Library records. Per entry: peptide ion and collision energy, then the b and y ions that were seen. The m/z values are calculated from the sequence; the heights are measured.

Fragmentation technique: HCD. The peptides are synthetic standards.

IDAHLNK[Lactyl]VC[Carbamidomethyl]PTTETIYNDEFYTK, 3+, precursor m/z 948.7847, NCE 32
- 1721.791   7 <y14>
- 1523.690   24 <y12>
- 1422.642   22 <y11>
- 1293.600   50 <y10>
- 1273.099   2 <y20(2+)>
- 1192.552   26 <y9>
- 1079.468   88 <y8>
- 963.526   100 <b8>
- 916.405   37 <y7>
- 864.457   49 <b7>
- 861.399   13 <y14(2+)>
- 802.362   17 <y6>
- 687.335   18 <y5>
- 664.341   23 <b6>
- 558.292   19 <y4>
- 550.298   42 <b5>
- 482.267   21 <b8(2+)>
- 437.214   32 <b4>
- 432.732   31 <b7(2+)>
- 411.224   52 <y3>
- 300.155   19 <b3>
- 248.160   48 <y2>
- 219.111   6 <b4(2+)>
- 147.113   74 <y1>

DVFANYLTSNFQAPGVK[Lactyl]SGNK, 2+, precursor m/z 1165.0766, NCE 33
- 1506.755   5 <y14>
- 1405.707   6 <y13>
- 1318.675   5 <y12>
- 1204.632   5 <y11>
- 929.505   23 <y9>
- 858.468   100 <y8>
- 761.415   6 <y7>
- 710.314   14 <b6>
- 704.394   5 <y6>
- 605.325   31 <y5>
- 547.251   7 <b5>
- 433.208   10 <b4>
- 405.209   32 <y4>
- 362.171   19 <b3>
- 318.177   9 <y3>
- 261.156   7 <y2>
- 215.103   16 <b2>
- 147.113   5 <y1>

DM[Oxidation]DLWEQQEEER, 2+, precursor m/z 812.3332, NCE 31
- 1508.632   1 <y11>
- 1361.597   12 <y10>
- 1320.505   1 <b10>
- 1246.570   12 <y9>
- 1133.486   63 <y8>
- 947.406   54 <y7>
- 934.361   1 <b7>
- 818.364   30 <y6>
- 806.303   2 <b6>
- 690.305   10 <y5>
- 677.260   9 <b5>
- 562.247   15 <y4>
- 491.181   17 <b4>
- 433.204   17 <y3>
- 378.097   100 <b3>
- 304.162   21 <y2>
- 263.070   41 <b2>
- 175.119   23 <y1>

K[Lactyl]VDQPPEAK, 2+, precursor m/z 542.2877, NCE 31
- 937.463   1 <b8>
- 883.452   16 <y8>
- 866.425   2 <b7>
- 784.384   62 <y7>
- 737.383   2 <b6>
- 669.357   14 <y6>
- 640.330   2 <b5>
- 541.298   100 <y5>
- 444.245   18 <y4>
- 442.230   1 <y8(2+)>
- 415.219   31 <b3>
- 347.193   2 <y3>
- 320.669   2 <b5(2+)>
- 300.192   34 <b2>
- 272.142   1 <b4(2+)>
- 218.150   23 <y2>
- 147.113   22 <y1>

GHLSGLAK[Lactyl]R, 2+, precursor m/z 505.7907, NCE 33
- 816.494   79 <y7>
- 703.410   81 <y6>
- 636.346   1 <b7>
- 616.378   18 <y5>
- 565.309   1 <b6>
- 559.356   3 <y4>
- 477.280   5 <y8(2+)>
- 446.272   5 <y3>
- 395.204   3 <b4>
- 375.235   1 <y2>
- 308.172   23 <b3>
- 280.182   1 <y4(2+)>
- 195.088   100 <b2>
- 175.119   15 <y1>

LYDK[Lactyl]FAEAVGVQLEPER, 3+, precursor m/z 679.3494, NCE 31
- 1297.675   5 <y12>
- 1265.641   2 <b11>
- 1166.573   6 <b10>
- 1109.551   11 <b9>
- 1097.595   8 <y10>
- 1010.483   25 <b8>
- 939.446   32 <b7>
- 927.489   64 <y8>
- 870.468   26 <y7>
- 818.417   6 <b14(2+)>
- 810.403   16 <b6>
- 771.400   73 <y6>
- 649.341   8 <y12(2+)>
- 643.341   100 <y5>
- 592.298   7 <b4>
- 583.790   9 <b10(2+)>
- 555.279   7 <b9(2+)>
- 530.257   65 <y4>
- 505.745   4 <b8(2+)>
- 470.227   38 <b7(2+)>
- 464.248   2 <y8(2+)>
- 401.214   84 <y3>
- 386.203   18 <y6(2+)>
- 322.174   3 <y5(2+)>
- 277.155   9 <b2>
- 175.119   76 <y1>